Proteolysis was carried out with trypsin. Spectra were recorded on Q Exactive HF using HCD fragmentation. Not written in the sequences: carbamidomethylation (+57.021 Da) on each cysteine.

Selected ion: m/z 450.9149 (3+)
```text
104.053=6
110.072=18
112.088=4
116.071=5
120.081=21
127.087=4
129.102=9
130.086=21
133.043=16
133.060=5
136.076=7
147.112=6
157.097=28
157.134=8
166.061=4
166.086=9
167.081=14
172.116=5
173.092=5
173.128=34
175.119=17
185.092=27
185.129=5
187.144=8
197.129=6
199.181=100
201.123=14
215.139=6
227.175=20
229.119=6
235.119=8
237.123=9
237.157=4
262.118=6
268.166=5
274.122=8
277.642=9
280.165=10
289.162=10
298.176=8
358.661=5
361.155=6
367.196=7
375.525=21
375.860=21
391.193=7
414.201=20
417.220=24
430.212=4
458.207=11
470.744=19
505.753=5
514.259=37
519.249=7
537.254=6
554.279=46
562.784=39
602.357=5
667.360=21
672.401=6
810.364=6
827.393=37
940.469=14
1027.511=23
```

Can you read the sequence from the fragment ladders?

The 3+ precursor at m/z 450.9149 corresponds to a neutral mass of 1349.723 Da.

y series (read from the C-terminus; start 19.018, water plus a proton):
y1 175.119: +156.101 = R
y2 289.162: +114.043 = N
y3 417.220: +128.058 = Q
y4 554.279: +137.059 = H
y5 667.360: +113.081 = L/I
y6 827.393: +160.033 = C(+57.02)
y7 940.469: +113.076 = L/I
y8 1027.511: +87.042 = S
Gap from the last y ion to MH+: 323.22 = residues left unassigned

Combined: [gap 323.22]SLCLHQNR. These steps give only the mass of each gap. L stands for leucine or isoleucine, which have the same mass.

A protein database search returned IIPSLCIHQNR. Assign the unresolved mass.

323.22 = IIP (calculated 323.221)
Whole peptide: calculated 1349.724 Da, measured 1349.723.

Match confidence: 0.99
Peak identities: 199.181 [a2], 554.279 [y4], 562.784 [y9^2], 514.259 [y8^2], 827.393 [y6], 173.128 [internal-SL-CO], 157.097 [internal-PS-CO], 185.092 [internal-PS], 417.220 [y3], 1027.511 [y8], 375.860 [y9^3 iso1], 667.360 [y5], 375.525 [y9^3], 414.201 [y6^2], 227.175 [b2], 470.744 [y7^2], 110.072 [immonium H], 175.119 [y1], 133.043 [immonium C(cam)], 167.081 [internal-PS-H2O], 201.123 [internal-SL], 940.469 [y7], 458.207 [internal-PSLC], 280.165 [internal-IPS-H2O], 289.162 [y2], 277.642 [y4^2], 298.176 [internal-IPS], 274.122 [internal-LC], 361.155 [internal-SLC], 810.364 [y6-NH3], 537.254 [y4-NH3], 112.088 [immonium R-NH3]